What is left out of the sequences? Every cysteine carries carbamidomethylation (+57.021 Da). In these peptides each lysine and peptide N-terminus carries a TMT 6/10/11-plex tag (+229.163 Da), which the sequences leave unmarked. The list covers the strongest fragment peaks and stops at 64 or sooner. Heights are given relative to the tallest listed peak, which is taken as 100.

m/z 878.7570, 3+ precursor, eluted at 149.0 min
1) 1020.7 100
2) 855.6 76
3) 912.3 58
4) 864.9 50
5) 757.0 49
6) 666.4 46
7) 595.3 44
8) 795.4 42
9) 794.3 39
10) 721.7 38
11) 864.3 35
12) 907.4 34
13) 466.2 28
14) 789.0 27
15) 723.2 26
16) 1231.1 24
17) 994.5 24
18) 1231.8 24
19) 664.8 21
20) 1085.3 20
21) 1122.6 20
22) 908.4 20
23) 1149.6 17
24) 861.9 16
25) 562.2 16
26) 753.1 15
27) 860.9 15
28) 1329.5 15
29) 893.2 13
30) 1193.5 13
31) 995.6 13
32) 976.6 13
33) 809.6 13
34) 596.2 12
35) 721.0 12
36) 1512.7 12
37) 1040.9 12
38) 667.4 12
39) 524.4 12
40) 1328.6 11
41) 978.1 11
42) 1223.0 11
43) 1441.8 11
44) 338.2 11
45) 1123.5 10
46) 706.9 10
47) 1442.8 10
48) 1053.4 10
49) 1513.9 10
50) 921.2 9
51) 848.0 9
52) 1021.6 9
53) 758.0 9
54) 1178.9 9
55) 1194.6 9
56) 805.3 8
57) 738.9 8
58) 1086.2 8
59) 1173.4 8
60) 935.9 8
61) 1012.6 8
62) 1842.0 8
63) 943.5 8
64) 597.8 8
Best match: YMLDGPFCDLAQSIQAEQYR
ID confidence: confident
Molecular formula: C113[13C]4H177N28[15N]O36S2
Mass error: +1.3 ppm
Cleavages seen: 12 of 19
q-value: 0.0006
Organism: Paratrimastix pyriformis
Peptide ends: one end was not made by the enzyme
Residues the ladder does not order: Y1-F7, C8-D9
Matched peaks: 338.2 -> y2, 466.2 -> y3, 595.3 -> y4, 666.4 -> y5, 794.3 -> y6, 907.4 -> y7, 994.5 -> y8, 1122.6 -> y9, 1193.5 -> y10, 597.8 -> y10(2+), 1053.4 -> b7, 1328.6 -> b9, 664.8 -> b9(2+), 721.7 -> b10(2+), 1512.7 -> b11, 757.0 -> b11(2+), 864.3 -> b13(2+), 921.2 -> b14(2+), 1020.7 -> b16(2+), 1085.3 -> b17(2+), 1231.1 -> b19(2+), 855.6 -> b13-H2O(2+), 596.2 -> y4+i, 667.4 -> y5+i, 908.4 -> y7+i, 995.6 -> y8+i, 1123.5 -> y9+i, 1194.6 -> y10+i, 1513.9 -> b11+i

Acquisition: The origin of the sample is Paratrimastix pyriformis. Conditions of this sample: material: cells; tmt channels: differential centrifugation subcellular fractions (LOPIT). The protein sample was treated with trypsin for digestion. Note that the data were acquired on Orbitrap Fusion with CID fragmentation. Fragment tolerance: 0.5 m/z.